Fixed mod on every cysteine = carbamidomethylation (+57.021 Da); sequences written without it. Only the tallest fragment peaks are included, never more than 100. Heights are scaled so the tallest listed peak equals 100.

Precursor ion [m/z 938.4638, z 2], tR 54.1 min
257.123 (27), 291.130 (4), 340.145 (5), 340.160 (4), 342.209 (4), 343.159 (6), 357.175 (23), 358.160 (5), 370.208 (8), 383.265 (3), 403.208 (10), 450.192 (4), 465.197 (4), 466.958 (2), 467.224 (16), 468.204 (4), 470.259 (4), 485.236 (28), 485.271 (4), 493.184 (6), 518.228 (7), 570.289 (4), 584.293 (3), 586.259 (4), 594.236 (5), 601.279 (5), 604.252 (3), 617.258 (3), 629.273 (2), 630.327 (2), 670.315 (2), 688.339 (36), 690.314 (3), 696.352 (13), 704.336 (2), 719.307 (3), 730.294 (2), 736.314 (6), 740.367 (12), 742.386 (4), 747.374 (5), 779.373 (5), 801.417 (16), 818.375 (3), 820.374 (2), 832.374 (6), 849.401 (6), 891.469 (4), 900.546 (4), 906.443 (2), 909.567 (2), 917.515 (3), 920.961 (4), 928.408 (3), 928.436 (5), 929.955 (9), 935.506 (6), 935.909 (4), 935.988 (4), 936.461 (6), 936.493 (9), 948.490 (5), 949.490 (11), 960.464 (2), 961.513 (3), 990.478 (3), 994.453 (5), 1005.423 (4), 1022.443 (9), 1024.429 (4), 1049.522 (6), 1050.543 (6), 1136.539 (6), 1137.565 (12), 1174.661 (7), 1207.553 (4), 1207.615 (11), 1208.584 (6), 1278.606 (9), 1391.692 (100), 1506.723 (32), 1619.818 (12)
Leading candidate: GAQLDPSASTFLGLDNNR
Reliability: high, 99%
Theoretical neutral mass: 1874.9123 Da
Precursor error: +0.4 ppm
Bond coverage: 11 of 17
Order taken from the database: G1-Q3, P6-S7, G13-L14, N16-R18
Fragment assignments: 257.12 (b3); 343.16 (internal-LDN); 357.18 (internal-QLD); 370.21 (b4); 403.21 (y3); 467.22 (b5-H2O); 468.20 (b5-NH3); 485.24 (b5); 518.23 (y4); 670.32 (y6-H2O); 688.34 (y6); 696.35 (y13²⁺); 740.37 (b8); 801.42 (y7); 928.44 (b10); 929.96 (p-NH3²⁺); 948.49 (y8); 1049.52 (y9); 1207.62 (y11); 1391.69 (y13); 1506.72 (y14); 1619.82 (y15)

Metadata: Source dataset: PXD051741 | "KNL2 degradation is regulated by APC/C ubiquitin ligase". organism=Arabidopsis thaliana. Conditions of this sample: extract: IgG bead affinity purification, in-gel tryptic digest. Protease for the digest: trypsin. What were the spectra measured on? maXis.